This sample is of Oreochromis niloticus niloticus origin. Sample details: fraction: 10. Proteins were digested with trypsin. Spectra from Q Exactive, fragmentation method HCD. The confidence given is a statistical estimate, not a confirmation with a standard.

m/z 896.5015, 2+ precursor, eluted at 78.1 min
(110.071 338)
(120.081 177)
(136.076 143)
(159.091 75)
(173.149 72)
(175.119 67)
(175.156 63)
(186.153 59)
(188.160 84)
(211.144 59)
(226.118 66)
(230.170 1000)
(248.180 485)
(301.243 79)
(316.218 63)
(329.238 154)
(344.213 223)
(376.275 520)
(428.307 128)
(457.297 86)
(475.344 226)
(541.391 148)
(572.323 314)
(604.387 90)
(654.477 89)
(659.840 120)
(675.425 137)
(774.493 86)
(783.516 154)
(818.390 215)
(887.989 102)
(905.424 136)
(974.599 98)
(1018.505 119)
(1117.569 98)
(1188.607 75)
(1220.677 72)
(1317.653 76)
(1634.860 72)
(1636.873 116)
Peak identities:
| m/z | ion |
|---|---|
| 230.170 | intact tag |
| 316.218 | a1 |
| 344.213 | b1 |
| 376.275 | y1 |
| 457.297 | b2 |
| 475.344 | y2 |
| 572.323 | b3 |
| 604.387 | y3 |
| 659.840 | y10-NH3++ |
| 675.425 | y4 |
| 774.493 | y5 |
| 818.390 | b5 |
| 887.989 | prec-NH3++ |
| 905.424 | b6 |
| 974.599 | y7 |
| 1018.505 | b7 |
| 1117.569 | b8 |
| 1188.607 | b9 |
| 1220.677 | y9 |
| 1317.653 | b10 |
Match: [TMT6plex]-NLDMDSIVAEVK[TMT6plex]
Confidence: confident
Elemental formula: C72[13C]8H136N16[15N]2O25S
Calculated monoisotopic mass: 1790.9854 Da
Mass error: +1.7 ppm
Bond coverage: 10 of 11
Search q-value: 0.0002
Measured neutral mass: 1790.988 Da
Stretches of unproven order: M4-D5